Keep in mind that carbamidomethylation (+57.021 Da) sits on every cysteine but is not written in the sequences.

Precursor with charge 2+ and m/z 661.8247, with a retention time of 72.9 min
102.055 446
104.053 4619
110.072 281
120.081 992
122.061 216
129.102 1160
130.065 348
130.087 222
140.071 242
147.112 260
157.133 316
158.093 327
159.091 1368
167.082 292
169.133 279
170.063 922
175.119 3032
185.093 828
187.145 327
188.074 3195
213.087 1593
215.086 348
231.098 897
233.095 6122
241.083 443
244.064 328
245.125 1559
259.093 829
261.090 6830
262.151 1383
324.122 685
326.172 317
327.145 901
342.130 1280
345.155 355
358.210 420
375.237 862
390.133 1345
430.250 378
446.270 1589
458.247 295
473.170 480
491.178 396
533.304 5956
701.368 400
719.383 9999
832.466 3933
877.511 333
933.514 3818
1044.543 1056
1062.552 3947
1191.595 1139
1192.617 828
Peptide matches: {"MEETLWSSIAR": "99%"}
Mods: none
Matched intensity: 75%
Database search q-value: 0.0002
Order not fixed by the main ion series: S8-A10
Fragment ions: 175.119: y1, 446.270: y4, 533.304: y5, 719.383: y6, 832.466: y7, 933.514: y8, 1062.552: y9, 1191.595: y10, 261.090: b2, 390.133: b3, 491.178: b4, 158.093: y1-NH3, 701.368: y6-H2O, 1044.543: y9-H2O, 473.170: b4-H2O, 233.095: a2, 213.087: ET-H2O internal, 231.098: ET internal, 241.083: EE-H2O internal, 259.093: EE internal, 102.055: imm E, 104.053: imm M, 159.091: imm W

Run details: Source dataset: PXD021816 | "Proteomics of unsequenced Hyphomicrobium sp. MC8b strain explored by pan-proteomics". Sample from Hyphomicrobium sp. MC8b. Experimental condition: strain: MC8b; material: cells; medium: mineral minimal medium; time: exponential phase; genome: PRJEB40967. The enzyme used for digestion was trypsin. MS/MS acquired on Q Exactive HF.